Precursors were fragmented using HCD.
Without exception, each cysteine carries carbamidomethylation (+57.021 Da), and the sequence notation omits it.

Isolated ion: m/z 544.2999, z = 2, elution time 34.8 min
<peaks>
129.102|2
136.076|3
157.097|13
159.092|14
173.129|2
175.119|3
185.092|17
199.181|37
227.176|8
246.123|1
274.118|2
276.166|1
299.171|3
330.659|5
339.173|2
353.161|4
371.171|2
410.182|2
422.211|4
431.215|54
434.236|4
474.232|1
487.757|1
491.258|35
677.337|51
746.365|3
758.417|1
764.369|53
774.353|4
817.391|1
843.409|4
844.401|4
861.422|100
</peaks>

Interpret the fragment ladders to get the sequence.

Precursor: m/z 544.2999; charge: 2+; neutral mass: 1086.585 Da.

Series: y; read from: C-terminus; start: water plus a proton (19.018):
y1 175.119: +156.101 = R
y2 276.166: +101.047 = T
y4 434.236: +158.070 = perhaps A + S, or G + T (order unknown)
y5 491.258: +57.022 = G
y6 677.337: +186.079 = W
y7 764.369: +87.032 = S
y8 861.422: +97.053 = P
From: last y ion; to: whole peptide (MH+); difference: 226.17 = perhaps L/I + L/I

So far the sequence reads [gap 226.17]PSWG[gap 158.070]TR, with masses in place of the unread parts.

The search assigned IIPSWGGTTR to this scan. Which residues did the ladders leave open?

226.17 Da is II, whose residues add up to 226.168.
158.070 Da is GT, whose residues add up to 158.069.
Its calculated mass is 1086.582 Da, and the precursor gives 1086.585.

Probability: 0.99
Marked peaks: 175.119 y1; 276.166 y2; 434.236 y4; 491.258 y5; 677.337 y6; 339.173 y6^2; 764.369 y7; 861.422 y8; 431.215 y8^2; 487.757 y9^2; 227.176 b2; 474.232 y5-17; 330.659 y6-17^2; 746.365 y7-18; 843.409 y8-18; 844.401 y8-17; 422.211 y8-18^2; 199.181 a2; 157.097 int(PS-28); 185.092 int(PS); 246.123 int(SW-28); 274.118 int(SW); 353.161 int(PSW-18); 371.171 int(PSW); 159.092 imm(W)